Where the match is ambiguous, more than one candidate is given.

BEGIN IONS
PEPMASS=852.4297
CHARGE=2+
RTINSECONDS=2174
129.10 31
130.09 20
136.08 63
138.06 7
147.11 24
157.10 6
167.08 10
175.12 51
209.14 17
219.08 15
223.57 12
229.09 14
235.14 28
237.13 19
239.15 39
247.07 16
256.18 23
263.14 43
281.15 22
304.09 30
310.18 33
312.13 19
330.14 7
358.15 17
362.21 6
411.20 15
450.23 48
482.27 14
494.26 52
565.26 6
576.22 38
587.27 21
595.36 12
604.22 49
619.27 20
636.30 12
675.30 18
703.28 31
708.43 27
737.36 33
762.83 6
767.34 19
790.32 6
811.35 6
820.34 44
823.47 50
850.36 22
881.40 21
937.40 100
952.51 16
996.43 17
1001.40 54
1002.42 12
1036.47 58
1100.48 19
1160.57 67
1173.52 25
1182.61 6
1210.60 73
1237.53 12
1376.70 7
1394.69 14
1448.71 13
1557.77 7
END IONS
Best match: VRPEIIN[Deamidated]ESGNPSYK
How sure: very strong
Close rivals: none
Formula: C74H118N20O26
Precursor error: -4.6 ppm
Share of listed intensity explained: 34%
Bonds covered: 9 of 14
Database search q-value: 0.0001
Species: Mus musculus
Order not fixed by the main ion series: V1-R2, P3-E4, S9-N11, P12-S13
Assignments:
- y1-H2O, 129.10
- y1-NH3, 130.09
- immonium Y, 136.08
- y1, 147.11
- b2-NH3, 239.15
- b2, 256.18
- y2, 310.18
- b4, 482.27
- y4, 494.26
- b5, 595.36
- b6, 708.43
- b7, 823.47
- y8, 881.40
- b8, 952.51
- y9, 996.43
- a11, 1182.61
- b11, 1210.60
- b13-H2O, 1376.70
- b13, 1394.69
- y13, 1448.71
- b14, 1557.77

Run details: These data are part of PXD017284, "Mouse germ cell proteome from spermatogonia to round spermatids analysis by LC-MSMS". The sample comes from Mus musculus. Protein cleavage by trypsin. Note that the data were acquired on Q Exactive HF with HCD fragmentation.